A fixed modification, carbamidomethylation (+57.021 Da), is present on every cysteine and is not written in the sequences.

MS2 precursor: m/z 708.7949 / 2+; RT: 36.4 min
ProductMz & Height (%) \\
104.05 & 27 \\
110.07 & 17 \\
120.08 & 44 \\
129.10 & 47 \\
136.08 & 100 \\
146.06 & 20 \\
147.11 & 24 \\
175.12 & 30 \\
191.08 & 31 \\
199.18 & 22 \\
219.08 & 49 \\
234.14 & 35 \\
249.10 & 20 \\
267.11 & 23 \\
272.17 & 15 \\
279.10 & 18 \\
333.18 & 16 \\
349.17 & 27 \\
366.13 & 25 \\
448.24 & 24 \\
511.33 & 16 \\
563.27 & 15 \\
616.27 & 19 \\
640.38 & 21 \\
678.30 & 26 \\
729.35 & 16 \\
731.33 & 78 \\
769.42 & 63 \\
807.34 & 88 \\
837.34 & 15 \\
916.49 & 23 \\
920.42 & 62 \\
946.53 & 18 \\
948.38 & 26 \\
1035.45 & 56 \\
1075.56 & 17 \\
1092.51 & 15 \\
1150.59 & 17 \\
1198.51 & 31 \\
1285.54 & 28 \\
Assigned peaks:
147.11  y1 +K
234.14  y2 +S
349.17  y3 +D
448.24  y4 +V
563.27  y5 +D
678.30  y6 +N[+0.9840]
807.34  y7 +E
920.42  y8 +I
1035.45  y9 +D
1198.51  y10 +Y
1285.54  y11 +S
219.08  b2 +MS
129.10  y1-H2O
191.08  a2
279.10  internal YD
366.13  internal SYD
104.05  Imm-M
136.08  Imm-Y
Possible identities:
#1 MSYDIEN[+0.9840]DVDSK	99%
Elemental formula: C58H89N13O26S; Calculated mass: 1415.5762 Da; Precursor mass error: -0.7 ppm; Matched intensity: 56%; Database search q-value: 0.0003; Precursor neutral mass: 1415.575 Da; Order not shown by the fragments: none

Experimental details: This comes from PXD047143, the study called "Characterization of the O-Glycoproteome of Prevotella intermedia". Sample: Prevotella intermedia ATCC 25611 = DSM 20706. Conditions of this sample: strain: ATCC 25611. The proteins were cleaved with trypsin. Instrument: Orbitrap Fusion Lumos.